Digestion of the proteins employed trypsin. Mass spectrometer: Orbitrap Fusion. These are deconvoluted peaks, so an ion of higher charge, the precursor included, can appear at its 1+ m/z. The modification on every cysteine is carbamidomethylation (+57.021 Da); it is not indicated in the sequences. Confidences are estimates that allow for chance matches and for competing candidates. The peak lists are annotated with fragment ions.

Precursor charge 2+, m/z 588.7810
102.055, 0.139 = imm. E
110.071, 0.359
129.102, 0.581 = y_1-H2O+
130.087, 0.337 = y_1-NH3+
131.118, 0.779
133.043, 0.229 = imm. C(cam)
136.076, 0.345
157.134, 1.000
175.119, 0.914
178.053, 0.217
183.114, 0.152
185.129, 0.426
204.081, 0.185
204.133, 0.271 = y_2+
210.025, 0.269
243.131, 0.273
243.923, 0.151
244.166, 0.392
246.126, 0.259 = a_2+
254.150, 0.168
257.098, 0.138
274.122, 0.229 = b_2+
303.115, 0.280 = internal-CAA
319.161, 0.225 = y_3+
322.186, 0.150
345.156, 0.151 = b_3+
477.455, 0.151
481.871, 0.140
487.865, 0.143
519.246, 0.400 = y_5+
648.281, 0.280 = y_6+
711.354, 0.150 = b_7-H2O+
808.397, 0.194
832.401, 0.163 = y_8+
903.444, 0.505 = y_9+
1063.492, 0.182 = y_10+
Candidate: ICAALEAEDGK
Confidence: 0.99
Alternatives: nothing close
Formula: C48H81N13O19S
Calculated monoisotopic mass: 1175.5492 Da
Matched intensity: 40%
Bonds covered: 7 of 10
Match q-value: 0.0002
Precursor neutral mass: 1175.547 Da